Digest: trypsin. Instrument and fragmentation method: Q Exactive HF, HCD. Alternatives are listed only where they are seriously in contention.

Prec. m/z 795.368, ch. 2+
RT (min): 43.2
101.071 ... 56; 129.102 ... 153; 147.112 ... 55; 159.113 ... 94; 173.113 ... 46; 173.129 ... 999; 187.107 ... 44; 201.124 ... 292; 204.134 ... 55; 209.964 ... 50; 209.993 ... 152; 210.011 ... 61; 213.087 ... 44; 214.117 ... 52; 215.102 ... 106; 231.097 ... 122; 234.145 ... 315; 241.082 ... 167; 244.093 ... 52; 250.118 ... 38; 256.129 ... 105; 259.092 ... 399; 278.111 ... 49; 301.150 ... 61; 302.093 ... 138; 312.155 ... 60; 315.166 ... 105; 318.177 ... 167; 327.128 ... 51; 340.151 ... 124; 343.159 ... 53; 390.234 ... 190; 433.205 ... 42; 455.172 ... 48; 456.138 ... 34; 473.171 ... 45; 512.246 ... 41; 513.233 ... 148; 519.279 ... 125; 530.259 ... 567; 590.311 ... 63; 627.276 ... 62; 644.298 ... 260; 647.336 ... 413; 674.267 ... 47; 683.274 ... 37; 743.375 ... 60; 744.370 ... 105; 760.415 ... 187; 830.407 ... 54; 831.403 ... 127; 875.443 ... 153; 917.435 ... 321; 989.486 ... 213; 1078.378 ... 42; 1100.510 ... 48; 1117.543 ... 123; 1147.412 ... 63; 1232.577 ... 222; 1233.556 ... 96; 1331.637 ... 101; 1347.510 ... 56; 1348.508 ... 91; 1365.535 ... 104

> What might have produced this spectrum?
EEVDQNDLGAEGVSK [0.99]

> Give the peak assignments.
- 147.112: y1
- 234.145: y2
- 390.234: y4
- 519.279: y5
- 590.311: y6
- 647.336: y7
- 760.415: y8
- 875.443: y9
- 989.486: y10
- 1117.543: y11
- 1232.577: y12
- 1331.637: y13
- 259.092: b2
- 129.102: y1-H2O
- 315.166: y7-H2O^2
- 1100.510: y11-NH3
- 241.082: b2-H2O
- 340.151: b3-H2O
- 455.172: b4-H2O
- 231.097: a2
- 343.159: internal VDQ
- 101.071: imm(Q)
Likely also present: TVNYDSHDETDSVSSVNPDNGK (3+, m/z 794.01): b2 201.124, y2 204.134, y3 318.177, y4 433.205, y5 530.259, y6 644.298, y9 917.435